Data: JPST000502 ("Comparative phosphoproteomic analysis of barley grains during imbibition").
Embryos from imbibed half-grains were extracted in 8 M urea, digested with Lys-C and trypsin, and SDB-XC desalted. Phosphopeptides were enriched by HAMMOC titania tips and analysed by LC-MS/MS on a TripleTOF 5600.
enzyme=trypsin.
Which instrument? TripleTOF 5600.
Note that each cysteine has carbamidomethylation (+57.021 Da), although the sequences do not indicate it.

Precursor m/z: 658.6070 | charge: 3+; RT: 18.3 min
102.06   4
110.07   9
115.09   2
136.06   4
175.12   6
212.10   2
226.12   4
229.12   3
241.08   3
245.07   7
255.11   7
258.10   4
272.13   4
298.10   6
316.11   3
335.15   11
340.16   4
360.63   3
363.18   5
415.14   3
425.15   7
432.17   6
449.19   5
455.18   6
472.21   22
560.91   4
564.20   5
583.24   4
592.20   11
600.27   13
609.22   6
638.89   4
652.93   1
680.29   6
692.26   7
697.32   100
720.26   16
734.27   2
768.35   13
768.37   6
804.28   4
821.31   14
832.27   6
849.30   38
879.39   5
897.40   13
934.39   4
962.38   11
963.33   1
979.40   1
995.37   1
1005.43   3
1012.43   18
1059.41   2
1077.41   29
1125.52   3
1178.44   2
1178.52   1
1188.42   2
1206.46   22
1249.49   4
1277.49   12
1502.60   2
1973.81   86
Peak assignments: y1 +R at 175.12, y2 +C at 335.15, y3 +H at 472.21, y4 +Q at 600.27, y5 +P at 697.32, y6 +A at 768.35, y7 +E at 897.40, y8 +D at 1012.43, y9 +L at 1125.52, b2 +DR at 272.13, b3 +C at 432.17, b4 +C at 592.20, b5 +Q at 720.26, b5++ at 360.63, b6 +E at 849.30, b6++ at 425.15, b7 +L at 962.38, b8 +D at 1077.41, b9 +E at 1206.46, b10 +A at 1277.49, b12 +PQ at 1502.60, y3-NH3 at 455.18, y4-NH3 at 583.24, y5-NH3 at 680.29, y7-H2O at 879.39, b2-NH3 at 255.11, b3-NH3 at 415.14, b6-NH3 at 832.27, b8-H2O at 1059.41, a4 at 564.20, a6 at 821.31, a7 at 934.39, a10 at 1249.49, precursor-NH3+++ at 652.93, precursor at 1973.81, internal-PQ at 226.12, internal-HC at 298.10, internal-PQH at 363.18, imm(H) at 110.07
Putative peptide: DRCCQELDEAPQHCR, confident
PTMs: only the fixed ones; Theoretical neutral mass: 1972.7938 Da; Mass error: +2.7 ppm; Matched intensity: 86%; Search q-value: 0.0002; Stretches of unproven order: D1-R2